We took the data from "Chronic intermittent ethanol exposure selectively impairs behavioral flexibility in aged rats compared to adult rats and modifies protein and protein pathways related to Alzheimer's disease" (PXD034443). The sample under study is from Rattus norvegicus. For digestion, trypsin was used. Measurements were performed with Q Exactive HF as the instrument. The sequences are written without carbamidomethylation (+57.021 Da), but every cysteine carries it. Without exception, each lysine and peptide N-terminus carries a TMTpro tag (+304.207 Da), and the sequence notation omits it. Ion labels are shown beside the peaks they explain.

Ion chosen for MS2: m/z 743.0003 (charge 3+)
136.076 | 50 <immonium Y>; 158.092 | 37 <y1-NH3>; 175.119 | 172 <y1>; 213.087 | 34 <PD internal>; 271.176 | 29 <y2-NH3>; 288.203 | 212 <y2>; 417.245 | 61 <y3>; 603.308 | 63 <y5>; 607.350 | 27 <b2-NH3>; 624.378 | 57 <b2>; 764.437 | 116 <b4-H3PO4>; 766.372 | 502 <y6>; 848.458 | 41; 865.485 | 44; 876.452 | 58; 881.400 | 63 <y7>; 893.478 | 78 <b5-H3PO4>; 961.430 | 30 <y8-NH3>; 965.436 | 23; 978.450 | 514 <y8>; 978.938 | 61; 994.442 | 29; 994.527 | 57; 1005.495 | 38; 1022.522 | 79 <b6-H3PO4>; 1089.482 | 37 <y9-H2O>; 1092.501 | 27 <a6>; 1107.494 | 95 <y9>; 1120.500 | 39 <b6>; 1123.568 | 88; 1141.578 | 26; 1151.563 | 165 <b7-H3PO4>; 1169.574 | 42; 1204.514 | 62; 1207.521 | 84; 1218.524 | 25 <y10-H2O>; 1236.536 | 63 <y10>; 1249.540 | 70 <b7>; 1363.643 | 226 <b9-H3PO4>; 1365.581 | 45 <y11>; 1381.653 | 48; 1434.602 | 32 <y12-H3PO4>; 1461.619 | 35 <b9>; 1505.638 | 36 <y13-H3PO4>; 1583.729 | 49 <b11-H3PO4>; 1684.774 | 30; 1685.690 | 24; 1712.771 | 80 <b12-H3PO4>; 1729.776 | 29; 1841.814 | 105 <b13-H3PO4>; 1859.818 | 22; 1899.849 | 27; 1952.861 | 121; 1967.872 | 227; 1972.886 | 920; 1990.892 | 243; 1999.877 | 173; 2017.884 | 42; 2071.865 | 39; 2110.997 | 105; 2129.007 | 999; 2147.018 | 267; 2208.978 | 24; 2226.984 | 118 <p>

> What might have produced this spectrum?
{"YRAS[Phospho]EEEPDYGEELR": "high"}

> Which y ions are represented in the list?
y1, y2, y3, y5, y6, y7, y8, y9, y10 and y11.

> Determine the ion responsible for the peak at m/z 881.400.
It is y7 at m/z 881.400: the last 7 residues (DYGEELR), charge 1+.